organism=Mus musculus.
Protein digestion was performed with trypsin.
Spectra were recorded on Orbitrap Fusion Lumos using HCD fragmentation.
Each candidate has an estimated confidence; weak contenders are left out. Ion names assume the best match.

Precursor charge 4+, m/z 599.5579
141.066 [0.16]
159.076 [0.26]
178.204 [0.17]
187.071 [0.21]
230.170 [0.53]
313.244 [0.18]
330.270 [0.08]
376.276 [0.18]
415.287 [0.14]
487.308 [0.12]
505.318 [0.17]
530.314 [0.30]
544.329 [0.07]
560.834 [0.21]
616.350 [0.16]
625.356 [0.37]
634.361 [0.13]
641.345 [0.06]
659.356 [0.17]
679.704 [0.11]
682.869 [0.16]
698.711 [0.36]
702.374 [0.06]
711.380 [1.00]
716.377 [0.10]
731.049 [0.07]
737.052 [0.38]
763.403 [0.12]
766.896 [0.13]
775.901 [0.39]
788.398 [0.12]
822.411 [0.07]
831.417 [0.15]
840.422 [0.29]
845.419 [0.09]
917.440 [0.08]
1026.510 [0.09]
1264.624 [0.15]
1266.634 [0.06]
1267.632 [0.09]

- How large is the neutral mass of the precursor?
  From (m/z − 1.00728) × 4 we get 2394.202 Da.

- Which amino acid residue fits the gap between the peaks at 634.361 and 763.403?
  The peaks are 129.042 apart, matching glutamate (E) with residue mass 129.043.

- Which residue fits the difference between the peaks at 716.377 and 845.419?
  Observed 129.042, residue mass 129.043, matched to glutamate (E).

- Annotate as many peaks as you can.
  376.276 y1 +K[TMT6plex] | 505.318 y2 +E | 634.361 y3 +E | 763.403 y4 +E | 560.834 y5++ +K[TMT6plex] | 625.356 y6++ +E | 682.869 y7++ +D | 711.380 y8++ +G | 775.901 y9++ +E | 840.422 y10++ +E | 679.704 y11+++ +K[TMT6plex] | 698.711 y12+++ +G | 737.052 y13+++ +D | 187.071 b2 +GE | 716.377 b5 +DGK[TMT6plex] | 845.419 b6 +E | 487.308 y2-H2O | 616.350 y3-H2O | 702.374 y8-H2O++ | 766.896 y9-H2O++ | 831.417 y10-H2O++ | 159.076 a2 | 415.287 internal GK[TMT6plex] | 530.314 internal DGK[TMT6plex] | 544.329 internal GK[TMT6plex]E | 659.356 internal EDGK[TMT6plex] | 230.170 cleaved tag

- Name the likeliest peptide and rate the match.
  GEDGK[TMT6plex]EEGDEK[TMT6plex]EEEK[TMT6plex]
Reliability: 0.99

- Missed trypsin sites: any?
  2 altogether: after K5 and K11.

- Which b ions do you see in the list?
  b2, b5 and b6.

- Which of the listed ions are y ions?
  y1, y2, y3, y4, y5, y6, y7, y8, y9, y10, y11, y12 and y13.